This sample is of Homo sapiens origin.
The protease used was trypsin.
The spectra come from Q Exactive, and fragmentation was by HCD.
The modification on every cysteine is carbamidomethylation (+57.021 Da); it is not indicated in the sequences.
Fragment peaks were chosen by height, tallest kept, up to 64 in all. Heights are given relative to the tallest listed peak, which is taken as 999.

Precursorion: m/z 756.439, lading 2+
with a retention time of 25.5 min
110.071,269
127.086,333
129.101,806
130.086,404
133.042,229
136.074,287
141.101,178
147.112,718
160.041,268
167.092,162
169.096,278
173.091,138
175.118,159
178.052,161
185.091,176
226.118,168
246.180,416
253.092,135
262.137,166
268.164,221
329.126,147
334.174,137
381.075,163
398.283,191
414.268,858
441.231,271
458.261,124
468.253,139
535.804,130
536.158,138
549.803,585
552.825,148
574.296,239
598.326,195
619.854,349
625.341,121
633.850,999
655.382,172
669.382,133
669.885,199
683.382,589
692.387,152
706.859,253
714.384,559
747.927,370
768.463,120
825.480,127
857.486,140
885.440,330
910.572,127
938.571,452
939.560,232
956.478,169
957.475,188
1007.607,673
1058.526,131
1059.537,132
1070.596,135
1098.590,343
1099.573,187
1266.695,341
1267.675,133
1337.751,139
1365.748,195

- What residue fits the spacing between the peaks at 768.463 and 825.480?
  A residue mass of 57.021, that of glycine (G), matches the observed gap of 57.017.

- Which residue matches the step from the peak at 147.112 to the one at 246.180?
  A residue mass of 99.068, that of valine (V), matches the observed gap of 99.068.

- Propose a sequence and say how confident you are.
  KLRQELGICPAVK
ID confidence: secure

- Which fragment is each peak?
  633.850: b11²⁺; 414.268: y4; 129.101: y1-H2O; 147.112: y1; 683.382: b12²⁺; 549.803: b9²⁺; 938.571: b8; 246.180: y2; 130.086: y1-NH3; 747.927: prec-NH3²⁺; 1098.590: b9; 1266.695: b11; 169.096: internal PA; 574.296: y5; 133.042: immonium C(cam); 268.164: internal PAV; 598.326: b10²⁺; 1365.748: b12; 398.283: b3; 141.101: internal PA-CO; 655.382: b5; 692.387: y12²⁺; 329.126: internal CPA; 857.486: y8; 825.480: b7; 910.572: a8; 625.341: b11-NH3²⁺; 768.463: b6

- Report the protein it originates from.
  Multifunctional protein CAD (CAD, P27708), residues 889 to 901.

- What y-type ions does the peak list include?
  y1, y2, y4, y5, y8 and y12.

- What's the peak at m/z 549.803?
  That's b9²⁺ at m/z 549.803, in other words the first 9 residues (KLRQELGIC), charge 2+.